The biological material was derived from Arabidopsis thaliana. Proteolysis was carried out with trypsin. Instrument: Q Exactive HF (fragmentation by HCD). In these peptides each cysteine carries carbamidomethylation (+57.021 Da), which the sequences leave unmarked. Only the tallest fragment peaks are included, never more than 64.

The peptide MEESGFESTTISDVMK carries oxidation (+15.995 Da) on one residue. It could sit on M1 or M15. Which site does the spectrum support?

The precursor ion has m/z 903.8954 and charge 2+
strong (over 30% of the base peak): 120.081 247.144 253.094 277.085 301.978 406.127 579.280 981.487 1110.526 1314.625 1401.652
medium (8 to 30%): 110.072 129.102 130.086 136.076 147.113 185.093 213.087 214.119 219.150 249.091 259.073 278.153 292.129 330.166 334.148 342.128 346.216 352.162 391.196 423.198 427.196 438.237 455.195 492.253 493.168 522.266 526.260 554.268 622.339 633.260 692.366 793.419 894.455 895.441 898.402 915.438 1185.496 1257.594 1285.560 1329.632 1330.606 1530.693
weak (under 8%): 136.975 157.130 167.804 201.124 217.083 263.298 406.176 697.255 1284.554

The fragment evidence, b2 at 277.085, b3 at 406.127 and y10 at 1110.526, agrees with M1 but not with M15. The site is M1: M[Oxidation]EESGFESTTISDVMK.

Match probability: 99%
What each peak is: imm(F) at 120.081, y1-H2O at 129.102, y1-NH3 at 130.086, y1 at 147.113, IS internal at 201.124, b2-CH4SO at 213.087, ES internal at 217.083, a2 at 249.091, b2-H2O at 259.073, b2 at 277.085, y2 at 278.153, SGF internal at 292.129, b3-CH4SO at 342.128, b3 at 406.127, y4 at 492.253, b4 at 493.168, y5 at 579.280, y6 at 692.366, b6 at 697.255, y7 at 793.419, y8 at 894.455, y9 at 981.487, y10 at 1110.526, y11 at 1257.594, y12 at 1314.625, y13 at 1401.652, y14 at 1530.693